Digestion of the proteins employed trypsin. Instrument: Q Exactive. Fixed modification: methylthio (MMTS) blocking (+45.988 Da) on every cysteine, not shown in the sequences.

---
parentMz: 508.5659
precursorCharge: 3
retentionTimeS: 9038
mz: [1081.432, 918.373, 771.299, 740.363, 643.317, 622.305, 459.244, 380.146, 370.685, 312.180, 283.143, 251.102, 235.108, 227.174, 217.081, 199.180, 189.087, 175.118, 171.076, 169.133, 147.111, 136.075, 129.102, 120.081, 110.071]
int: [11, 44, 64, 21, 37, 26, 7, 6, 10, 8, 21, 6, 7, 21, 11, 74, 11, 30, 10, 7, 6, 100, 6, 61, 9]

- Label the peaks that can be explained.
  {"y1": 175.118, "y2": 312.180, "y3": 459.244, "y4": 622.305, "y5": 771.299, "y6": 918.373, "y7": 1081.432, "b2": 227.174, "a2": 199.180, "internal TD-CO": 189.087, "internal TD": 217.081, "immonium H": 110.071, "immonium F": 120.081, "immonium Y": 136.075}

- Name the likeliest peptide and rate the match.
  LITDYFCYFHR
Assignment confidence: very strong, 99%
Competing matches: none in contention

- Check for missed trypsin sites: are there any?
  No missed cleavages.

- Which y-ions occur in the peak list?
  y1, y2, y3, y4, y5, y6 and y7.

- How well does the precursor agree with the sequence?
  The m/z calculates to 508.5652, so the error is +1.4 ppm.

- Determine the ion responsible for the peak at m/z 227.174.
  That peak, m/z 227.174, is b2: the first 2 residues (LI), charge 1+.